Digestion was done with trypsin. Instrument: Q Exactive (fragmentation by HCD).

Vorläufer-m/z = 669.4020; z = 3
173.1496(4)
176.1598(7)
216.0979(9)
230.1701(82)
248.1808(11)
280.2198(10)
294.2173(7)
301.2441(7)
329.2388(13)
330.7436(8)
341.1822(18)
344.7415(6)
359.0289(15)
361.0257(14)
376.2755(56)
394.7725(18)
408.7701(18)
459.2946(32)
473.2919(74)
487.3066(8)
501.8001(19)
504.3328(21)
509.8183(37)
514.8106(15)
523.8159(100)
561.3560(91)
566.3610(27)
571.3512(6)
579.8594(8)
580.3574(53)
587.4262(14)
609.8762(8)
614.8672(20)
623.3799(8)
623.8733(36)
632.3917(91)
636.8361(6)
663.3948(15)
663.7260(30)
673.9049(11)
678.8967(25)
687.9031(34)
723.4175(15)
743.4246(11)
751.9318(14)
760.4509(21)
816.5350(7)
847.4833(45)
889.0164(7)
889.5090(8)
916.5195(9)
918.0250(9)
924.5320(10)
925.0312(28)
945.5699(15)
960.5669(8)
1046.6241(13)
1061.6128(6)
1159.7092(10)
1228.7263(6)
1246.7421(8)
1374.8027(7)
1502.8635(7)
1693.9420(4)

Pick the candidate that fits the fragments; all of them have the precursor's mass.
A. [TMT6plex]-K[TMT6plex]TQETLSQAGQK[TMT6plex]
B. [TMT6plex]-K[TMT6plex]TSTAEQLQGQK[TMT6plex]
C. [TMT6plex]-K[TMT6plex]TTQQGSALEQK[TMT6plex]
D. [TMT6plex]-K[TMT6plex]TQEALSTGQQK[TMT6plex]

Option A.

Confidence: 0.99
Assigned peaks:
m/z 523.8159: b_5^2
m/z 632.3917: y_4
m/z 561.3560: y_3
m/z 230.1701: cleaved tag
m/z 473.2919: b_4^2
m/z 376.2755: y_1
m/z 580.3574: b_6^2
m/z 847.4833: y_6
m/z 623.8733: b_7^2
m/z 687.9031: b_8^2
m/z 663.7260: precursor-17^3
m/z 678.8967: b_8-18^2
m/z 504.3328: y_2
m/z 760.4509: y_5
m/z 614.8672: b_7-18^2
m/z 408.7701: b_3^2
m/z 663.3948: precursor-18^3
m/z 723.4175: b_9^2
m/z 514.8106: b_5-18^2
m/z 945.5699: b_4
m/z 587.4262: b_1
m/z 751.9318: b_10^2
m/z 1046.6241: b_5
m/z 743.4246: y_5-17
m/z 1159.7092: b_6
m/z 216.0979: int. SQ
m/z 1246.7421: b_7
m/z 487.3066: y_2-17
m/z 960.5669: y_7
m/z 816.5350: b_3
m/z 294.2173: b_1^2
m/z 1502.8635: b_10
m/z 1374.8027: b_8
m/z 1228.7263: b_7-18
m/z 571.3512: b_6-18^2
m/z 344.7415: b_2^2
m/z 1061.6128: y_8